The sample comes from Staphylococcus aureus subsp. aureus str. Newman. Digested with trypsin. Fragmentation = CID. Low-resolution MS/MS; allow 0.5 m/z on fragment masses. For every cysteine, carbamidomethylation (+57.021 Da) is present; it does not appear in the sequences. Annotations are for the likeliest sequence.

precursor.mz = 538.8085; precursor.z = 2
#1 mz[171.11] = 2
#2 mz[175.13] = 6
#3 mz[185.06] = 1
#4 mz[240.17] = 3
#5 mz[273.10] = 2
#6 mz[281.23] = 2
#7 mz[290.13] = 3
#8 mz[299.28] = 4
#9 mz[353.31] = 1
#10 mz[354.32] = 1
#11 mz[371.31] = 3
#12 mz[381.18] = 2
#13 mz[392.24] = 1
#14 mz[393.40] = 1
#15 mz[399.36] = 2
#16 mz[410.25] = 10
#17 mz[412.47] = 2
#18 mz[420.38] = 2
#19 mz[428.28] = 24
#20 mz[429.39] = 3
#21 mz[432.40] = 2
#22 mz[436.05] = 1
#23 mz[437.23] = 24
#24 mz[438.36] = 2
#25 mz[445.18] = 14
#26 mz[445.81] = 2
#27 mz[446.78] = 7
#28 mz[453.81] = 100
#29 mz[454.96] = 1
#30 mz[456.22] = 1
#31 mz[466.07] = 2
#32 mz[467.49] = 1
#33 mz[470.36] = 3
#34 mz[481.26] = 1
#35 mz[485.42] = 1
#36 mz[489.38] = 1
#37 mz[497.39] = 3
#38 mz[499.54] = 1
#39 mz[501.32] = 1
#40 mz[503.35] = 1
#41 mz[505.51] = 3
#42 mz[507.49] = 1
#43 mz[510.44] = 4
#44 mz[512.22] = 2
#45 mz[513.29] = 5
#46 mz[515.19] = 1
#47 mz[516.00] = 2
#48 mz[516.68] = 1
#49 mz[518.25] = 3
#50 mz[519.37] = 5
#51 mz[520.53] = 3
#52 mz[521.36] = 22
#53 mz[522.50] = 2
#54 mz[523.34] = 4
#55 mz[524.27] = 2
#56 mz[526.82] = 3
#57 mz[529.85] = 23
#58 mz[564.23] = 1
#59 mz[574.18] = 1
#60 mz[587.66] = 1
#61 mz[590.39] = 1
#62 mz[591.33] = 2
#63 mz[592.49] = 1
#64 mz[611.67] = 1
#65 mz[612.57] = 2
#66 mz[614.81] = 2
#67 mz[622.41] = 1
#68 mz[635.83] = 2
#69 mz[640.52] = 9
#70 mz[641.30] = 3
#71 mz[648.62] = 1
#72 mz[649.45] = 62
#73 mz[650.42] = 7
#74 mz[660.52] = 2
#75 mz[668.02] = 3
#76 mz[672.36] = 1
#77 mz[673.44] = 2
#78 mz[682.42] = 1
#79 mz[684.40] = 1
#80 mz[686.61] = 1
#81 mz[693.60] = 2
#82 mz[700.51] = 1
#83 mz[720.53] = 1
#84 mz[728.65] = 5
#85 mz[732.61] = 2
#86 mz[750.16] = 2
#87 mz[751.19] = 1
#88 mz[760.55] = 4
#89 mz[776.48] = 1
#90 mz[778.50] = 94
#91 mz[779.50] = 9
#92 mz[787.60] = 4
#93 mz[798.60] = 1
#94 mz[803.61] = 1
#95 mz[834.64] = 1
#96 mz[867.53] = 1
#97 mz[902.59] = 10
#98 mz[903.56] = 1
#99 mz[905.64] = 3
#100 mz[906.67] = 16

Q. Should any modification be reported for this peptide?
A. Negative.

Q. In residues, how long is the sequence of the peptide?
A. 9 residues long.

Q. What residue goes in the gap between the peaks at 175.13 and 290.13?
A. Observed 115.00, residue mass 115.03, matched to aspartate (D).

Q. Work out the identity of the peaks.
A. 175.13: y1; 273.10: y2-17; 281.23: b3-18; 290.13: y2; 299.28: b3; 410.25: b4-18; 428.28: b4; 429.39: b4 13C; 437.23: y3; 438.36: y3 13C; 453.81: y7(2+); 510.44: y8(2+); 519.37: y4-17; 523.34: b5-18; 529.85: p-18(2+); 640.52: b6; 649.45: y5; 650.42: y5 13C; 760.55: y6-18; 778.50: y6; 779.50: y6 13C; 787.60: b7; 902.59: b8; 903.56: b8 13C; 906.67: y7

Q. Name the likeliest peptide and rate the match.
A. GIKEIVFDR
ID confidence: near certain, 99%

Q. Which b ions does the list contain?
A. b3, b4, b6, b7 and b8.

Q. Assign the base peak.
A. The ion y7(2+) gives the peak at m/z 453.81; it corresponds to the last 7 residues (KEIVFDR), charge 2+.

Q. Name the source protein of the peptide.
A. Large ribosomal subunit protein uL18 (rplR, A6QJ76), residues 88 to 96.